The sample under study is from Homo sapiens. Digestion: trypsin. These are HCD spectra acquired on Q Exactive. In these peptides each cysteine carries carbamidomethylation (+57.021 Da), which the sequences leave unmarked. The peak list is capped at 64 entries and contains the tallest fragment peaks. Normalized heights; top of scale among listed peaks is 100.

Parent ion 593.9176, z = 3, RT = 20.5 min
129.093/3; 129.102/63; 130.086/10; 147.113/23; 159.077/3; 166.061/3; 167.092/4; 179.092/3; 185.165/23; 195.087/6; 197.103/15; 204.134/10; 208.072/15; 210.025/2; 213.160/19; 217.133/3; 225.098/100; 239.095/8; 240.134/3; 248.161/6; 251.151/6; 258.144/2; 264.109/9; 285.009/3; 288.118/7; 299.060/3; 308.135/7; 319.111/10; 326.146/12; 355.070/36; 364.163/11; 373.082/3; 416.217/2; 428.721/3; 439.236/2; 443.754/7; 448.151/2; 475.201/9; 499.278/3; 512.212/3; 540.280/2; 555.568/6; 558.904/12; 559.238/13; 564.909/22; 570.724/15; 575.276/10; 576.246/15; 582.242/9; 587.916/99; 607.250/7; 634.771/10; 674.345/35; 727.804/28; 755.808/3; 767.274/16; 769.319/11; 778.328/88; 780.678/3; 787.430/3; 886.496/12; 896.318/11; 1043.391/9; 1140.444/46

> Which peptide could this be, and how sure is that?
SHTGEKPFECNECGK 99%

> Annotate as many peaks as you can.
m/z 129.102: y1-H2O
m/z 130.086: y1-NH3
m/z 147.113: y1
m/z 159.077: internal TG
m/z 197.103: a2
m/z 204.134: y2
m/z 225.098: b2
m/z 240.134: internal EK-H2O
m/z 258.144: internal EK
m/z 288.118: internal TGE
m/z 308.135: b3-H2O
m/z 326.146: b3
m/z 364.163: y3
m/z 416.217: internal TGEK
m/z 475.201: y4-H2O
m/z 512.212: b5
m/z 564.909: y14+++
m/z 570.724: y9++
m/z 587.916: prec-H2O+++
m/z 607.250: y5
m/z 634.771: y10++
m/z 727.804: y12++
m/z 767.274: y6
m/z 769.319: y13-H2O++
m/z 778.328: y13++
m/z 896.318: y7
m/z 1043.391: y8
m/z 1140.444: y9